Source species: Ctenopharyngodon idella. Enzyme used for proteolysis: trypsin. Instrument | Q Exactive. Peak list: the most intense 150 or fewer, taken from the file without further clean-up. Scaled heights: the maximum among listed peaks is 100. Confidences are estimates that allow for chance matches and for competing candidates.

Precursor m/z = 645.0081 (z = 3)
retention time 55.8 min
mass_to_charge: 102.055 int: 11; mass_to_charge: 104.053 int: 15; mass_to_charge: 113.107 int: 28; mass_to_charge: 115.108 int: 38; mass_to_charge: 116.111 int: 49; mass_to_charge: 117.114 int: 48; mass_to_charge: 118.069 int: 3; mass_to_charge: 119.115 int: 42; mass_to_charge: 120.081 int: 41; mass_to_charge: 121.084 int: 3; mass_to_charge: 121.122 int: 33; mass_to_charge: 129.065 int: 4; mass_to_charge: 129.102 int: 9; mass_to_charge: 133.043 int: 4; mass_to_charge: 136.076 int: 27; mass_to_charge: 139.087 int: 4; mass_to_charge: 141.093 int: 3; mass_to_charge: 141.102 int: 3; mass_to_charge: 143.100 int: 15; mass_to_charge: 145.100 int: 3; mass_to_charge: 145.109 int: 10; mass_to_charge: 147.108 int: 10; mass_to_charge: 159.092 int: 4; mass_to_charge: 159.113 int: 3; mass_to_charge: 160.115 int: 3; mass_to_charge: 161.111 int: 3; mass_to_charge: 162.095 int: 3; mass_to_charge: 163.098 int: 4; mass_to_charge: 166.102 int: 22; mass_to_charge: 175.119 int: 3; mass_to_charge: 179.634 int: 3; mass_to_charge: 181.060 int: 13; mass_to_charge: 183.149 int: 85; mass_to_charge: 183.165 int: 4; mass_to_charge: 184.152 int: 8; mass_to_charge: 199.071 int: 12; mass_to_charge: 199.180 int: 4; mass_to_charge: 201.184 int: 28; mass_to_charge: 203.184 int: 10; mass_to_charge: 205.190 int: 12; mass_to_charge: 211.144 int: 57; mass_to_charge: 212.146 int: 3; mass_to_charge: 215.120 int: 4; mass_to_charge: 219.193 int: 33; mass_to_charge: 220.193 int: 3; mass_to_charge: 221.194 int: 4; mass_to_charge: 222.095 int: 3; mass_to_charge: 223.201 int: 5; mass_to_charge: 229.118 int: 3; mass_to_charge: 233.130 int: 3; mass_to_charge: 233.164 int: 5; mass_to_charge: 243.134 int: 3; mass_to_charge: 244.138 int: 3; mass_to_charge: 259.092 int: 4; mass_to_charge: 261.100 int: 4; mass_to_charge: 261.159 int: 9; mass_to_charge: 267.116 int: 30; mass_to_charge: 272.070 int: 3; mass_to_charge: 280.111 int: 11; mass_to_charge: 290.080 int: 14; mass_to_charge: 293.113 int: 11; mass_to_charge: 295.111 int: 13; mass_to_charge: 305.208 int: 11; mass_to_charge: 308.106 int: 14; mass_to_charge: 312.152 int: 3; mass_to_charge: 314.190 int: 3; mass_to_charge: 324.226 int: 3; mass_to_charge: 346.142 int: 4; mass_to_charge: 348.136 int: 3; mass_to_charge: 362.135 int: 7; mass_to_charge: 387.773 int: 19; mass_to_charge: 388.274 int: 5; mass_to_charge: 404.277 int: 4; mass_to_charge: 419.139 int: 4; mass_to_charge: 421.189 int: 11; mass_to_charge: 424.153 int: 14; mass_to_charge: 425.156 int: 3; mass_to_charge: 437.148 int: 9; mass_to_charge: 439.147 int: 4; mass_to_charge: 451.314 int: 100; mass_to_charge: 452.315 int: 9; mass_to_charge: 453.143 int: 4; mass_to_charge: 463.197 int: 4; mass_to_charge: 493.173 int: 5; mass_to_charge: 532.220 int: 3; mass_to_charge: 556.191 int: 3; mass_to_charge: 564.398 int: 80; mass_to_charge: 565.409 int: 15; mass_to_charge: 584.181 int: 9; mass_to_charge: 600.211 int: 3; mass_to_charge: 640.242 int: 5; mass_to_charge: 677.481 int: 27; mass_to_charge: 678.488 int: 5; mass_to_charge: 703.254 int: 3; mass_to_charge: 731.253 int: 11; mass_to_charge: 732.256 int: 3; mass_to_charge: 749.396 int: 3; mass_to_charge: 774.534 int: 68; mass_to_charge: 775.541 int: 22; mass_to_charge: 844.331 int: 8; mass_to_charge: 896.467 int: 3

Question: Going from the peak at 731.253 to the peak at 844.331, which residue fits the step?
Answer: The match is leucine or isoleucine (L/I): gap 113.078, residue mass 113.084.

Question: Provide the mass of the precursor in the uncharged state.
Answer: The value is 1932.002 Da, the product of (m/z − 1.00728) and 3.

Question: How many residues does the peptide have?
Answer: 13 residues in total.

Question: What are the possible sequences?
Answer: MYEC[Carbamidomethyl]FIESVPLLK[iTRAQ8plex], 0.99

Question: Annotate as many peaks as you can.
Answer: 102.055: imm. E, 104.053: imm. M, 113.107: reporter, 115.108: reporter, 116.111: reporter, 117.114: reporter, 119.115: reporter, 121.122: reporter, 133.043: imm. C(cam), 136.076: imm. Y, 183.149: int(PL-CO), 184.152: int(PL-CO) M+1, 211.144: int(PL), 212.146: int(PL) M+1, 233.164: int(FI-CO), 243.134: int(IE), 261.159: int(FI), 267.116: a2, 272.070: int(EC[Carbamidomethyl]-H2O), 280.111: int(C[Carbamidomethyl]F-CO), 290.080: int(EC[Carbamidomethyl]), 293.113: int(YE), 295.111: b2, 305.208: whole tag, 308.106: int(C[Carbamidomethyl]F), 324.226: int(PLL), 387.773: y4++, 388.274: y4++ M+1, 419.139: int(EC[Carbamidomethyl]F-H2O), 421.189: int(C[Carbamidomethyl]FI), 424.153: b3, 425.156: b3 M+1, 437.148: int(EC[Carbamidomethyl]F), 451.314: y1, 452.315: y1 M+1, 453.143: int(YEC[Carbamidomethyl]), 564.398: y2, 584.181: b4, 600.211: int(YEC[Carbamidomethyl]F), 677.481: y3, 678.488: y3 M+1, 703.254: a5, 731.253: b5, 732.256: b5 M+1, 774.534: y4, 775.541: y4 M+1, 844.331: b6

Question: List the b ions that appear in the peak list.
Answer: b2, b3, b4, b5 and b6.

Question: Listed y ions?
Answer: y1, y2, y3 and y4.

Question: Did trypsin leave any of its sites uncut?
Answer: No missed cleavages.